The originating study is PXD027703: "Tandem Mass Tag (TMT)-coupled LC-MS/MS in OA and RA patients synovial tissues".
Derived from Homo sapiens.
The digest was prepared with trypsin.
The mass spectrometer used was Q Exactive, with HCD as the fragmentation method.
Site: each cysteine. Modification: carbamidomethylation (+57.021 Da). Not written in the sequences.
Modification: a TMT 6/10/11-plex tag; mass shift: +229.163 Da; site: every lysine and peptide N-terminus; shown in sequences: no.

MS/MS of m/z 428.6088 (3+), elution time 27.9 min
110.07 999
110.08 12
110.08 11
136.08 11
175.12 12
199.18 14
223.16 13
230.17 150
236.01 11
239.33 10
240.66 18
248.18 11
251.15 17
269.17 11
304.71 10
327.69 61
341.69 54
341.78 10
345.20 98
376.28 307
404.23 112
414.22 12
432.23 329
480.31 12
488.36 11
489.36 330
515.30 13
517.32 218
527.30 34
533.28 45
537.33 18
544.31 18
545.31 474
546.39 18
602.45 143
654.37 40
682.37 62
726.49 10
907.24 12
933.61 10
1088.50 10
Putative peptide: DSLHLLK
Probability correct: 0.99
Calculated mass: 1282.8015 Da
Precursor error: +2.4 ppm
Matched intensity: 90%
Backbone bonds with an ion: 6 of 6
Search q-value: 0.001
Source protein: EMILIN-2 (EMILIN2, Q9BXX0)
Position in protein: 578-584
Protein's organism: Homo sapiens
Precursor neutral mass: 1282.805 Da
Peak assignments: 110.07: imm. H | 223.16: int. LH-CO | 230.17: tag ion | 251.15: int. LH | 341.69: b4 2+ | 345.20: b1 | 376.28: y1 | 404.23: a2 | 414.22: b2-H2O | 432.23: b2 | 489.36: y2 | 517.32: a3 | 527.30: b3-H2O | 545.31: b3 | 602.45: y3 | 654.37: a4 | 682.37: b4